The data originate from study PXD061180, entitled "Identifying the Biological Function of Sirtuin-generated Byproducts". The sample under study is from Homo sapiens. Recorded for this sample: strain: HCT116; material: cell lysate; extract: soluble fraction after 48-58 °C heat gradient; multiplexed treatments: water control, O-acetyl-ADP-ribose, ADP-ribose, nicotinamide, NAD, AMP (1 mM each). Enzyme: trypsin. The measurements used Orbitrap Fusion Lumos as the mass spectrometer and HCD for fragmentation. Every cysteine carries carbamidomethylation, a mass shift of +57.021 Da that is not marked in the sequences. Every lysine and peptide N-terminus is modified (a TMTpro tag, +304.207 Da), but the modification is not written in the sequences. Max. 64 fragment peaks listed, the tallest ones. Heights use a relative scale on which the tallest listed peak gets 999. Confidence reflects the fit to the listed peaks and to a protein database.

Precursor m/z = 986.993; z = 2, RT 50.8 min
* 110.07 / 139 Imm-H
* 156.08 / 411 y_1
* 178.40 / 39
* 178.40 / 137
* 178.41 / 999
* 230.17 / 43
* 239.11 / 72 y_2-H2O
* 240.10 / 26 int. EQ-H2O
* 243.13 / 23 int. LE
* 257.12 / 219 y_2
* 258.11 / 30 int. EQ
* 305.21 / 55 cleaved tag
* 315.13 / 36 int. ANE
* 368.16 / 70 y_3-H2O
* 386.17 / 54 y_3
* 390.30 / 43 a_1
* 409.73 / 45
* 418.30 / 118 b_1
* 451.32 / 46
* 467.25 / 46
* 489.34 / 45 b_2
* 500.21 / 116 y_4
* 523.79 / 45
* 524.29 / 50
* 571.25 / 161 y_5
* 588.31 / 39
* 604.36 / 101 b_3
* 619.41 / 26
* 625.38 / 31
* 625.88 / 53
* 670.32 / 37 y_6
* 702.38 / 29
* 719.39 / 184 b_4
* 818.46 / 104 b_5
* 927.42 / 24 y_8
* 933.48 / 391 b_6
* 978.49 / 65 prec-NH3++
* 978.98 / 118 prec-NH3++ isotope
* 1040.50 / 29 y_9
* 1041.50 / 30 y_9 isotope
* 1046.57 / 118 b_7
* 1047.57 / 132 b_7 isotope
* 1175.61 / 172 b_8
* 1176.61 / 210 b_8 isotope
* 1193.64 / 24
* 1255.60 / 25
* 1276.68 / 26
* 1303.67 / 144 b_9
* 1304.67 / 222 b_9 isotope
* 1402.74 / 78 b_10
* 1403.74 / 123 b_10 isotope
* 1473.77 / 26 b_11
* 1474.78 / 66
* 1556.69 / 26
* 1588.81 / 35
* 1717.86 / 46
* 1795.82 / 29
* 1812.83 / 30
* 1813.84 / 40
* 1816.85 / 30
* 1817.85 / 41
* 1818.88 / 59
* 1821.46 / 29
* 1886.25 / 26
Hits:
1. LADDVDLEQVANETH (prob. 99%)
Theoretical neutral mass: 1971.9710 Da
Share of listed intensity explained: 64%
Protein: Transitional endoplasmic reticulum ATPase (VCP, P55072)
Protein positions: 390-404
Order not shown by the fragments: none